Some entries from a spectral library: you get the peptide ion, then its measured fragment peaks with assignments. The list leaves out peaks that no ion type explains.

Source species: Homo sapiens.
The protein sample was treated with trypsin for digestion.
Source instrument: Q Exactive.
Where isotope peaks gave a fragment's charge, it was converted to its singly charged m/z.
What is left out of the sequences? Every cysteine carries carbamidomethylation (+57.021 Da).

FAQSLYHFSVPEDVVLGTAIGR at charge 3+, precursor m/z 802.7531
175.118 5 y1
191.117 4 a2
199.107 5 int PE-CO
219.112 6 b2
227.102 16 int PE
230.114 3 int GTA
232.140 7 y2
342.129 80 int PED
413.204 9 int SVPE
416.260 5 y4
431.227 5 int FSVP
441.197 28 int VPED
517.307 9 y5
540.264 5 int PEDVV
556.319 4 y6-H2O
557.308 3 y6-NH3
574.330 92 y6
687.412 100 y7
786.481 37 y8
847.408 8 b7
885.546 7 y9
994.479 12 b8
1000.576 6 y10
1063.506 8 b9-H2O
1081.512 5 b9
1162.563 23 b10-H2O
1180.573 47 b10
1226.678 15 y12
1521.703 7 b13
ID confidence: firm, 99%